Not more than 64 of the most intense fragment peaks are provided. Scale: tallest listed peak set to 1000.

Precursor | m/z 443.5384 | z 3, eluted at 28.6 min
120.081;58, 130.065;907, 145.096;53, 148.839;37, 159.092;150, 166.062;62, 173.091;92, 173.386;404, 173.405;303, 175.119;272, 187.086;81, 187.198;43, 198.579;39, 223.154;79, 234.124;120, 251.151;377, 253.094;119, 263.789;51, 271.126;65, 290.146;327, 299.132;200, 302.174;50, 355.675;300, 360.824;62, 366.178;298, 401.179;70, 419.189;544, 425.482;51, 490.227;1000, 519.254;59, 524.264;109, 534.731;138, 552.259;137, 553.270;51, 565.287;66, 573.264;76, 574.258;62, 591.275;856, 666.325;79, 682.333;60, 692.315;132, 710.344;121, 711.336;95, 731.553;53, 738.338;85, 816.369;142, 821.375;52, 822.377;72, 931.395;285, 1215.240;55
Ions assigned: 175.119 y1, 290.146 y2, 419.189 y3, 490.227 y4, 591.275 y5, 251.151 b2, 366.178 b3, 552.259 b4, 738.338 b5, 401.179 y3-H2O, 573.264 y5-H2O, 821.375 b6-H2O, 223.154 a2, 524.264 a4, 710.344 a5, 145.096 int(TA-CO), 173.091 int(TA), 253.094 int(HD), 159.092 imm W
Candidate: LHDWWTAEDR
Confidence in the match: 0.99
Modifications: none | Calculated monoisotopic mass: 1327.5945 Da | Mass error: -0.9 ppm | Explained intensity: 54% | Cleavages seen: 8 of 9 | Taxon: Ferrimicrobium acidiphilum | Observed mass: 1327.593 Da | Residues whose order the peaks leave open: L1-H2

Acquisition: Source species: Ferrimicrobium acidiphilum DSM 19497. Experimental condition: run type: fraction series; strain: DSM 19497; material: cells; fraction: basic reverse phase fraction 09. The enzyme used for digestion was trypsin. How were the spectra acquired? On Orbitrap Fusion, using HCD.